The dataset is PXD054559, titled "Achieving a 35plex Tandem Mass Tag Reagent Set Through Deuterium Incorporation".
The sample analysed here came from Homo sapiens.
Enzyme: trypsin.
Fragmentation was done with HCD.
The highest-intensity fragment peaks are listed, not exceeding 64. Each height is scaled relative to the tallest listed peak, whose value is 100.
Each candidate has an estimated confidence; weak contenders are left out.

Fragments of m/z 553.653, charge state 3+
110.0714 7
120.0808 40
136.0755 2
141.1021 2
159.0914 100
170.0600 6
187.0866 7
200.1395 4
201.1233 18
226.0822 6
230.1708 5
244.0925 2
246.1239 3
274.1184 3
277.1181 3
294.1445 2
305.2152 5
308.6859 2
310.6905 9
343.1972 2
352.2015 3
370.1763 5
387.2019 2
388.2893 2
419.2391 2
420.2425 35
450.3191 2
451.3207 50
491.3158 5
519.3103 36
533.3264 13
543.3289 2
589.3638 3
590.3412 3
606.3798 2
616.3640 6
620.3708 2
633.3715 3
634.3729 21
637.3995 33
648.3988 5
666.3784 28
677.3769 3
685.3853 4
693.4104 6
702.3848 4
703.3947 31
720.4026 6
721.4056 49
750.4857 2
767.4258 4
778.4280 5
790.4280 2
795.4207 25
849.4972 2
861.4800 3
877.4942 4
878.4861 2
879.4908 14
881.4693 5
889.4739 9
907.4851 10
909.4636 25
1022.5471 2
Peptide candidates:
- [+304.2071]-DVFENLWK[+304.2071] (0.99)
Elemental formula: C66[13C]14H121N13[15N]4O20
Calculated mass: 1657.9325 Da
Explained intensity: 59%
Taxon: Homo sapiens
Order not shown by the fragments: none
Fragment annotation:
159.0914 → Imm-W
451.3207 → y1
120.0808 → Imm-F
519.3103 → b2
420.2425 → b1
637.3995 → y2
666.3784 → b3
795.4207 → b4
909.4636 → b5
310.6905 → y2-NH3++
226.0822 → EN-H2O internal
305.2152 → cleaved tag
491.3158 → a2
881.4693 → a5
767.4258 → a4
277.1181 → FE internal
244.0925 → EN internal
1022.5471 → b6
750.4857 → y3
620.3708 → y2-NH3